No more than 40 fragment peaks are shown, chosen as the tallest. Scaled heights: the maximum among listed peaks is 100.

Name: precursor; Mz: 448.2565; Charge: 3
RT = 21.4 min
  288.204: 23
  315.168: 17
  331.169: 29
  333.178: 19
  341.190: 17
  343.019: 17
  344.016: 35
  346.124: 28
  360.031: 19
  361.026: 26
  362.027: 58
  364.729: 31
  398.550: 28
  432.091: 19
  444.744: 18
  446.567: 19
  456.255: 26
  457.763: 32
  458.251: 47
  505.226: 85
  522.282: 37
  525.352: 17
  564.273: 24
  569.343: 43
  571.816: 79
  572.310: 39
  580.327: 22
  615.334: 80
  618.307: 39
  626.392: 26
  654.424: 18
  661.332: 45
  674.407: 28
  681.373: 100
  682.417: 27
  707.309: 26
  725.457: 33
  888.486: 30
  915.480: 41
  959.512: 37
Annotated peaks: 315.168 (y3-H2O) | 333.178 (y3) | 505.226 (y5) | 618.307 (y6) | 626.392 (b6) | 725.457 (b7) | 959.512 (y9)
Peptide: ALAKLEVLGDEGK
Estimated probability: 90%
Not ruled out: none in contention
Modified residues: none
Bonds covered: 5 of 12
Protein match: Uncharacterized protein (MXAN_0742, Q1DEB5)
Residues: 136-148
Species: Myxococcus xanthus
Neutral mass: 1341.748 Da
Residues the ladder does not order: A1-K4, L5-E6, G9-D10, E11-K13

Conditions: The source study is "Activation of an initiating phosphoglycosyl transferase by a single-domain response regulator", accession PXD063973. This sample is of Myxococcus xanthus DK 1622 origin. The sample was digested using trypsin. Instrument: Orbitrap Exploris 480; fragmentation: HCD.